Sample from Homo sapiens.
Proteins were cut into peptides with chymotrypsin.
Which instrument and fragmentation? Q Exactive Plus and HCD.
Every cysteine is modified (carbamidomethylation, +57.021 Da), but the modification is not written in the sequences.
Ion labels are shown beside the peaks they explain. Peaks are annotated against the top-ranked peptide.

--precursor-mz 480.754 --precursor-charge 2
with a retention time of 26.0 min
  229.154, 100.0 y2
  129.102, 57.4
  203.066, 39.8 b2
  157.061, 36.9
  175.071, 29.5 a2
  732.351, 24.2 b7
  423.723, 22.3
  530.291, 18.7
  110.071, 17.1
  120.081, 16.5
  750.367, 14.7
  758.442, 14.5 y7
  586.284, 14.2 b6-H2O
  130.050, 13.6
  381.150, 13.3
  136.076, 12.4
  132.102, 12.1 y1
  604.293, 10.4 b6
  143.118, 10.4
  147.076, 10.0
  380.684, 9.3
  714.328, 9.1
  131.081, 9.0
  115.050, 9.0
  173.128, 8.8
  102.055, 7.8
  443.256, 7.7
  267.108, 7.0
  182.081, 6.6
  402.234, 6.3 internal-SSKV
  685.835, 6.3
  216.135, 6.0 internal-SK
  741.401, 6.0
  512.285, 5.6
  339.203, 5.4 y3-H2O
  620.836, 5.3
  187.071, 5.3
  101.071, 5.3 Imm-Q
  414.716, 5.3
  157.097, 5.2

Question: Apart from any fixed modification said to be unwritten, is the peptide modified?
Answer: No modification to report.

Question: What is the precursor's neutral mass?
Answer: Multiplying (m/z − 1.00728) by 2 gives a neutral mass of 959.493 Da.

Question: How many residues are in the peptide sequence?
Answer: The peptide is 9 residues long.

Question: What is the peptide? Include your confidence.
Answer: {"SDSSKVQPL": "near certain, 99%"}

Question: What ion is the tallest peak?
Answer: The signal at m/z 229.154 is annotated y2: the last 2 residues (PL), charge 1+.

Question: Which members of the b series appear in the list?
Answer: b2, b6 and b7.

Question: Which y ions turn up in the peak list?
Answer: y1, y2 and y7.

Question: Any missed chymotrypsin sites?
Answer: Zero.